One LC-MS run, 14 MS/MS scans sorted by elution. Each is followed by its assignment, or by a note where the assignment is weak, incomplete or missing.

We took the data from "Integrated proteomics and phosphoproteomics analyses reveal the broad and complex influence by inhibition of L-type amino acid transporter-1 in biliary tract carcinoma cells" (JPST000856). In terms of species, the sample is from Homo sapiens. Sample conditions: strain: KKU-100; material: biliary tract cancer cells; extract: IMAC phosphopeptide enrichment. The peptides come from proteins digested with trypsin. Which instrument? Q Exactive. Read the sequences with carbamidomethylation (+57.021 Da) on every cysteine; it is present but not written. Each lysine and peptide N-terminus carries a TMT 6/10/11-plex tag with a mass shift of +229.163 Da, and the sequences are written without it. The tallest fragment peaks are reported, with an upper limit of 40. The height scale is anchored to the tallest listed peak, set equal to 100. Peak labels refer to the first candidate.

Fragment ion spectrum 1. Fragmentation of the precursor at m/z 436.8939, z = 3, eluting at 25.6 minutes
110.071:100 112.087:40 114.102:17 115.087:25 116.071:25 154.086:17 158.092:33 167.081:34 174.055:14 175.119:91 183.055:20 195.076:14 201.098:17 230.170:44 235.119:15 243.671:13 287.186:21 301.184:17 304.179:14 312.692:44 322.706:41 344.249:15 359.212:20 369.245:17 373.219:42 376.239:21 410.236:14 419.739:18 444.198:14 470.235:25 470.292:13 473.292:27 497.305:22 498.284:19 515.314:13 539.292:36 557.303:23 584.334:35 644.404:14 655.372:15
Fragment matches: 112.09 immonium R-NH3 | 158.09 y1-NH3 | 175.12 y1 | 230.17 tag ion | 301.18 b3(2+) | 373.22 y3 | 419.74 b6-H3PO4(2+) | 497.31 b2-NH3 | 539.29 y5-H3PO4 | 584.33 b3-NH3 | 655.37 b4-NH3
Call: RQSAPS[+79.9663]PTR (secure, 99%)
Modifications: phosphorylation on S6 | Elemental formula: C48[13C]4H91N17[15N]O19P | Calculated mass: 1307.6550 Da | Matched intensity: 37% | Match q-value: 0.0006 | Protein match: Rap guanine nucleotide exchange factor 1 (RAPGEF1, Q13905) | Stretches of unproven order: R1-S3, A4-S6, P7-T8

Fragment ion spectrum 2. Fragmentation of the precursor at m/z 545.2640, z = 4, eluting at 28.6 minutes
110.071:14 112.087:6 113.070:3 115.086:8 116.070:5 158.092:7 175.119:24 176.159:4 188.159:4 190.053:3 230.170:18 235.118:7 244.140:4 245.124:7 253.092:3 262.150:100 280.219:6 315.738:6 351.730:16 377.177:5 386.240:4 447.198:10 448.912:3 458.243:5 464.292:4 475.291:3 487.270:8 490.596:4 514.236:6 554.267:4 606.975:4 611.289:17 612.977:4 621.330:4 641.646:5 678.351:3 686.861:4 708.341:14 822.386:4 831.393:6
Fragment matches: 110.07 immonium H | 112.09 immonium R-NH3 | 158.09 y1-NH3 | 175.12 y1 | 230.17 tag ion | 235.12 int(PH) | 244.14 y2-H2O | 245.12 y2-NH3 | 253.09 int(HD) | 262.15 y2 | 351.73 b2(2+) | 377.18 y3 | 386.24 b3-H3PO4(2+) | 447.20 int(PPHD) | 487.27 b5-H3PO4(2+) | 514.24 y4 | 554.27 y9(2+) | 611.29 y5 | 686.86 b8-H3PO4(2+) | 708.34 y6 | 822.39 y7
Call: KDS[+79.9663]SDRENPPHDSR (favoured, 80%); KDSS[+79.9663]DRENPPHDSR (outside chance, 20%)
Protein match: Protein Jade-3 (JADE3, Q92613)

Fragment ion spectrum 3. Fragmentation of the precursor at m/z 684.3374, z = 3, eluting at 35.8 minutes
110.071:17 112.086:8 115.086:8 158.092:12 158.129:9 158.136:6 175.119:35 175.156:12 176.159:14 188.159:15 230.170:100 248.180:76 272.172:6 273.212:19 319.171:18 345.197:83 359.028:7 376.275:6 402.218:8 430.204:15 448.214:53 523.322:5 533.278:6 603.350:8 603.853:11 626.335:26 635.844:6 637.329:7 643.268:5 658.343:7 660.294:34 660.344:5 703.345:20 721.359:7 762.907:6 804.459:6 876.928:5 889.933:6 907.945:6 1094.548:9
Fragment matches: 110.07 immonium H | 112.09 immonium R-NH3 | 158.09 y1-NH3 | 175.12 y1 | 230.17 tag ion | 319.17 y3 | 430.20 y4-H2O | 448.21 y4 | 626.34 y9(2+) | 643.27 y6-NH3 | 660.29 y6 | 804.46 int(PHKPD)
Call: NTSTS[+79.9663]PHKPDEGSR (uncertain, 55%); NT[+79.9663]STSPHKPDEGSR (outside chance, 15%); NTS[+79.9663]TSPHKPDEGSR (outside chance, 15%); NTST[+79.9663]SPHKPDEGSR (outside chance, 5%)
Protein match: Transcription factor SOX-6 (SOX6, P35712)

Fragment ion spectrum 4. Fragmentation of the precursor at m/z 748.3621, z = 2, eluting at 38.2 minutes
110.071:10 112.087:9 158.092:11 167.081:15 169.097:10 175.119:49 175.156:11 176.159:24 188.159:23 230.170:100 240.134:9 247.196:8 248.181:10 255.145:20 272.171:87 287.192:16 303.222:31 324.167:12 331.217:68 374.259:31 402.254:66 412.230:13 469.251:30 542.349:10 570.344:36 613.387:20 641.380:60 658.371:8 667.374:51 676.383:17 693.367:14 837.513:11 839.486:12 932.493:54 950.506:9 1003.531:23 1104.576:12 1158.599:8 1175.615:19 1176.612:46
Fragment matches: 112.09 immonium R-NH3 | 158.09 y1-NH3 | 169.10 int(AP) | 175.12 y1 | 230.17 tag ion | 240.13 int(APA) | 255.15 y2-NH3 | 272.17 y2 | 303.22 a1 | 331.22 b1 | 374.26 a2 | 402.25 b2 | 412.23 y4-H3PO4 | 542.35 a4 | 570.34 b4 | 613.39 a5 | 641.38 b5 | 839.49 b7
Call: TAPAAPTM[+15.9949]AS[+79.9663]PR (secure, 98%)
Modifications: oxidation on M8 and phosphorylation on S10 | Elemental formula: C57[13C]4H104N16[15N]O22PS | Calculated mass: 1494.7105 Da | Matched intensity: 60% | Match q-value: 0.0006 | Protein match: Pleckstrin homology domain-containing family G member 2 (PLEKHG2, Q9H7P9) | Stretches of unproven order: P3-A4, P6-T7, M8-S10

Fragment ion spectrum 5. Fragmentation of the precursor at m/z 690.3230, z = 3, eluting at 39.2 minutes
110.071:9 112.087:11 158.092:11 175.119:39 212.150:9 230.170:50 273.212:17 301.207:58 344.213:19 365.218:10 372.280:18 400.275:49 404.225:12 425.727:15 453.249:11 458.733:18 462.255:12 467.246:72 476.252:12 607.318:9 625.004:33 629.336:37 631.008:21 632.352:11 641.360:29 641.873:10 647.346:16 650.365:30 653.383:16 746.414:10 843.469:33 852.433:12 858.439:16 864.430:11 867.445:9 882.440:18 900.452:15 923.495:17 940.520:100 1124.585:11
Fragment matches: 110.07 immonium H | 112.09 immonium R-NH3 | 158.09 y1-NH3 | 175.12 y1 | 230.17 tag ion | 344.21 b1 | 365.22 int(PPVA) | 425.73 b6-H3PO4(2+) | 462.26 y9-NH3(2+) | 607.32 b4-H3PO4 | 629.34 y6-H2O | 647.35 y6 | 746.41 y7 | 843.47 y8 | 923.50 y9-NH3 | 940.52 y9
Call: NHS[+79.9663]GSRT[+79.9663]PPVALNSSR (uncertain, 50%); NHSGS[+79.9663]RT[+79.9663]PPVALNSSR (uncertain, 45%)
Protein match: Serine/arginine repetitive matrix protein 2 (SRRM2, Q9UQ35)

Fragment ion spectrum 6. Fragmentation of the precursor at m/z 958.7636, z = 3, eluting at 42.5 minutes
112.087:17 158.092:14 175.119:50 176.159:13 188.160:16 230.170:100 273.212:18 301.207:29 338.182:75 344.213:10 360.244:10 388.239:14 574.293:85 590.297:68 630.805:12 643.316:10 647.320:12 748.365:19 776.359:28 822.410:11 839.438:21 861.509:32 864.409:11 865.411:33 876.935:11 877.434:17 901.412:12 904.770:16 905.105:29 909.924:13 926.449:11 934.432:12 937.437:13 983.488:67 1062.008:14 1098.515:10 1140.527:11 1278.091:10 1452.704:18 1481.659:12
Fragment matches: 112.09 immonium R-NH3 | 158.09 y1-NH3 | 175.12 y1 | 230.17 tag ion | 273.21 a1 | 301.21 b1 | 360.24 a2 | 388.24 b2 | 574.29 y5 | 590.30 b4 | 643.32 y6-H3PO4 | 647.32 b5 | 748.37 a6 | 776.36 b6 | 839.44 y8-H3PO4 | 934.43 b8 | 983.49 y10-H3PO4 | 1098.52 y11-H3PO4 | 1452.70 y15-H3PO4
Call: ASSDGEGTM[+15.9949]SRPASVDGSPVS[+79.9663]PSTNR (secure, 98%)
Modifications: oxidation on M9 and phosphorylation on S21 | Elemental formula: C108[13C]4H186N34[15N]O49PS | Calculated mass: 2873.2702 Da | Matched intensity: 61% | Protein match: Insulin receptor substrate 1 (IRS1, P35568) | Stretches of unproven order: S3-D4, G7-T8, M9-S21, P22-N25

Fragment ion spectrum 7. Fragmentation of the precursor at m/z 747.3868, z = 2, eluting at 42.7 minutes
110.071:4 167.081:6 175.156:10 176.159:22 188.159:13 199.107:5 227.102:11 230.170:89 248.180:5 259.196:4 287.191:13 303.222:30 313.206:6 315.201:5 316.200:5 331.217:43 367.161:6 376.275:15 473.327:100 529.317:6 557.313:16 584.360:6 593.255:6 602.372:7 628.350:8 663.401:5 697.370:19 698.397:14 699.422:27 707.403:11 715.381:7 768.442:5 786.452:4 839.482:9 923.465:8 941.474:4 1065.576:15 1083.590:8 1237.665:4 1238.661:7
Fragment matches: 199.11 int(PE-CO) | 227.10 int(PE) | 230.17 tag ion | 303.22 a1 | 331.22 b1 | 376.28 y1 | 473.33 y2 | 529.32 a3 | 557.31 b3 | 584.36 y3-H2O | 602.37 y3 | 628.35 b4 | 697.37 b5-H3PO4 | 698.40 precursor-H3PO4(2+) | 699.42 y4 | 768.44 y5-H3PO4 | 839.48 y6-H3PO4 | 923.47 b7-H3PO4 | 1065.58 y8-H3PO4
Call: TPEAS[+79.9663]PEPK (secure, 99%)
Modifications: phosphorylation on S5 | Elemental formula: C57[13C]8H107N12[15N]2O23P | Calculated mass: 1492.7580 Da | Matched intensity: 73% | Protein match: 26S proteasome non-ATPase regulatory subunit 1 (PSMD1, Q99460) | Stretches of unproven order: P2-E3

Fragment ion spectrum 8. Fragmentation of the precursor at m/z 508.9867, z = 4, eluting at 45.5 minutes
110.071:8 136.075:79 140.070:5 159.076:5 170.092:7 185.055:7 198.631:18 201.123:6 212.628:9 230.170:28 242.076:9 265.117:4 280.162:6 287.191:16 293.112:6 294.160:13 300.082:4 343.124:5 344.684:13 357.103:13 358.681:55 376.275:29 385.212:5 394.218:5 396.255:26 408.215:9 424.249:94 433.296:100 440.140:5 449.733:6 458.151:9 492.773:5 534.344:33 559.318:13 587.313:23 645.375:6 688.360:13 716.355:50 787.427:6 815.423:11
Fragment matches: 110.07 immonium H | 136.08 immonium Y | 159.08 int(TG) | 212.63 b2(2+) | 230.17 tag ion | 265.12 int(YE-CO) | 287.19 b1 | 293.11 int(YE) | 294.16 b3(2+) | 358.68 b4(2+) | 376.28 y1 | 396.26 a2 | 408.22 b5(2+) | 424.25 b2 | 433.30 y2 | 449.73 b6-H3PO4(2+) | 534.34 y3 | 559.32 a3 | 587.31 b3 | 645.38 y4-H2O | 688.36 a4 | 716.36 b4 | 787.43 a5 | 815.42 b5
Call: GHYEVT[+79.9663]GSDDETGK (probable, 85%); GHYEVTGS[+79.9663]DDETGK (outside chance, 15%)
Modifications: phosphorylation on T6 | Elemental formula: C77[13C]8H132N19[15N]2O34P | Calculated mass: 2031.9192 Da | Matched intensity: 84% | Protein match: Neuroblast differentiation-associated protein AHNAK (AHNAK, Q09666) | Stretches of unproven order: T6-E11

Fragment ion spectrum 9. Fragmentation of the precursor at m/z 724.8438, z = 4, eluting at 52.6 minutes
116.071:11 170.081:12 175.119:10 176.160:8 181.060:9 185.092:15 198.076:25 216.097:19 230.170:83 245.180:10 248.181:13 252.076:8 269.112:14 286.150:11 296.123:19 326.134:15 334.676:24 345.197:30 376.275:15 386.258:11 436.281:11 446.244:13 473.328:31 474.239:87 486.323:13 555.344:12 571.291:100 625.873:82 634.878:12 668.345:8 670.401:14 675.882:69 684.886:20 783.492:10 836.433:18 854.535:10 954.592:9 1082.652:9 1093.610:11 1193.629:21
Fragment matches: 116.07 y1 | 185.09 y2-H3PO4 | 230.17 tag ion | 345.20 b1 | 446.24 a2 | 474.24 b2 | 571.29 b3 | 668.35 b4 | 670.40 y4-H3PO4 | 783.49 y5-H3PO4 | 836.43 b6 | 854.54 y6-H3PO4
Call: DEPPPASQSTSQDCSQALKQS[+79.9663]P (probable, 90%)
Modifications: phosphorylation on S21 | Elemental formula: C111[13C]8H193N30[15N]2O47PS | Calculated mass: 2895.3363 Da | Matched intensity: 43% | Protein match: Transport and Golgi organization protein 1 homolog (MIA3, Q5JRA6) | Stretches of unproven order: P5-A6, S7-S21

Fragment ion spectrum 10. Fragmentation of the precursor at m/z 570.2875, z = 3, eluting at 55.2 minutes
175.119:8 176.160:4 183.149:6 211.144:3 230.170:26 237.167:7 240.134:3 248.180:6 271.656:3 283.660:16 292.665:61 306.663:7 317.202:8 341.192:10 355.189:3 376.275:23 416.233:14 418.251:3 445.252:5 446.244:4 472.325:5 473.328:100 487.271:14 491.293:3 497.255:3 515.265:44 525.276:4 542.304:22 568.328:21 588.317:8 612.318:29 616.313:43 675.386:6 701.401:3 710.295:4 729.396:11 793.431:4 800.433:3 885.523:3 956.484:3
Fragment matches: 175.12 y1 | 230.17 tag ion | 240.13 int(PAA) | 271.66 y5(2+) | 416.23 b2 | 445.25 y4 | 487.27 b3 | 525.28 y5-NH3 | 542.30 y5 | 588.32 a4 | 616.31 b4 | 701.40 a5 | 729.40 b5 | 800.43 b6 | 956.48 b8-H3PO4
Call: ADAEIAS[+79.9663]SLPAAQR (uncertain, 60%); ADAEIASS[+79.9663]LPAAQR (outside chance, 35%)
Protein match: Transmembrane protein 131-like (TMEM131L, A2VDJ0)

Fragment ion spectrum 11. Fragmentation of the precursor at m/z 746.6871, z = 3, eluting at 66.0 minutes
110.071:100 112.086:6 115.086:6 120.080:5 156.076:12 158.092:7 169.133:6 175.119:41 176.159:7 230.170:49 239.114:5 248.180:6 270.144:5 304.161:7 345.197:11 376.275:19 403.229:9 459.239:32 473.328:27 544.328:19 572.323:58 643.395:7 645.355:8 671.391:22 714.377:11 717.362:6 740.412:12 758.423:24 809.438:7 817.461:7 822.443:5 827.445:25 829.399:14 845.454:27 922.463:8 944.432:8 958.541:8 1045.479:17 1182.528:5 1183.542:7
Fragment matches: 110.07 immonium H | 112.09 immonium R-NH3 | 158.09 y1-NH3 | 175.12 y1 | 230.17 tag ion | 239.11 int(HT) | 304.16 y2 | 345.20 b1 | 403.23 y3 | 459.24 b2 | 544.33 a3 | 572.32 b3 | 643.40 a4 | 645.36 y5 | 671.39 b4 | 714.38 y6-H3PO4 | 740.41 b5-H2O | 758.42 b5 | 817.46 a6 | 827.45 b6-H2O | 829.40 y7-H3PO4 | 845.45 b6 | 944.43 y8-H3PO4 | 958.54 b7 | 1045.48 y9-H3PO4 | 1182.53 y10-H3PO4
Call: DNLVSSIHTDDS[+79.9663]LEVER (secure, 99%)
Modifications: phosphorylation on S12 | Elemental formula: C87[13C]4H150N24[15N]O38P | Calculated mass: 2237.0416 Da | Matched intensity: 81% | Protein match: Zinc finger MYM-type protein 4 (ZMYM4, Q5VZL5) | Stretches of unproven order: H8-S12, L13-E14

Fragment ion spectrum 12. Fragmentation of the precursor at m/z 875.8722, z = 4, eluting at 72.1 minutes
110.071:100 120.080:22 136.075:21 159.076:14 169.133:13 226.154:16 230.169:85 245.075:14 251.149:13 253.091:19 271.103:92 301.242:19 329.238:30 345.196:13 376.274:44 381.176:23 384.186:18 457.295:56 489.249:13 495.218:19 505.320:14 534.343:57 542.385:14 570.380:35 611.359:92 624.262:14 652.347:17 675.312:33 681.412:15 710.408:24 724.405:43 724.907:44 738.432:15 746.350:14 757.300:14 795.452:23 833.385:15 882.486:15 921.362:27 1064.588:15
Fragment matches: 110.07 immonium H | 120.08 immonium F | 230.17 tag ion | 345.20 b1 | 376.27 y1 | 534.34 y3 | 675.31 b4 | 681.41 y4 | 738.43 y5 | 746.35 b5 | 795.45 y6 | 833.39 b6 | 882.49 y7 | 921.36 b15-H3PO4(2+)
Call: DSQDASAEQS[+79.9663]DHDDEVAS[+79.9663]LASASGGFGTK (outside chance, 25%); DSQDASAEQS[+79.9663]DHDDEVASLAS[+79.9663]ASGGFGTK (outside chance, 25%); DSQDAS[+79.9663]AEQSDHDDEVAS[+79.9663]LASASGGFGTK (outside chance, 15%); DSQDAS[+79.9663]AEQSDHDDEVASLAS[+79.9663]ASGGFGTK (outside chance, 15%)

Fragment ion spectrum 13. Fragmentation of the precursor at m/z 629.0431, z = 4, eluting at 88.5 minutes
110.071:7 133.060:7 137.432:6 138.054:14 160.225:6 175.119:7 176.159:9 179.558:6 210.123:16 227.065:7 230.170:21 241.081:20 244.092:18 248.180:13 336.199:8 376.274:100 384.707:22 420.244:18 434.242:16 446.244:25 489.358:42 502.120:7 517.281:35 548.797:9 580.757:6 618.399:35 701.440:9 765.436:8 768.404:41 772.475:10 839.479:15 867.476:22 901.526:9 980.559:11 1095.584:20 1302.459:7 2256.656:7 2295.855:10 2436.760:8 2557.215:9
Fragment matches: 230.17 tag ion | 376.27 y1 | 446.24 b2 | 489.36 y2 | 517.28 b3 | 618.40 y3 | 701.44 y4-CH4SO | 765.44 y4 | 772.48 y5-CH4SO
Call: SEALS[+79.9663]S[+79.9663]VLDQEEAM[+15.9949]EIK (probable, 90%)
Modifications: phosphorylation on S5, phosphorylation on S6 and oxidation on M14 | Elemental formula: C94[13C]8H173N21[15N]2O43P2S | Calculated mass: 2512.1463 Da | Matched intensity: 43% | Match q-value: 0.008 | Protein match: TP53-binding protein 1 (TP53BP1, Q12888) | Stretches of unproven order: S1-E2, L4-A13

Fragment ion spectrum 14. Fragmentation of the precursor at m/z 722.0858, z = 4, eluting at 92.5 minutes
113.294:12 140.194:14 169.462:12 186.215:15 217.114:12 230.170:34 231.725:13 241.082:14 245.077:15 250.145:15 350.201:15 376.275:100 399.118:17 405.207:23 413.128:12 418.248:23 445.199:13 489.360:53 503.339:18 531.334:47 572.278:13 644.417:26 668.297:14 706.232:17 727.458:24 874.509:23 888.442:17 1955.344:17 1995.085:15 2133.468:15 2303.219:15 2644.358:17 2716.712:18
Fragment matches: 230.17 tag ion | 245.08 int(ED) | 376.28 y1 | 418.25 b2 | 489.36 y2 | 503.34 a3 | 531.33 b3 | 644.42 b4 | 727.46 b5-H2O | 874.51 b6
Call: TSLITEEEDS[+79.9663]TS[+79.9663]EVLDEELK (outside chance, 35%); TSLITEEEDS[+79.9663]T[+79.9663]SEVLDEELK (outside chance, 25%); TSLITEEEDST[+79.9663]S[+79.9663]EVLDEELK (outside chance, 20%)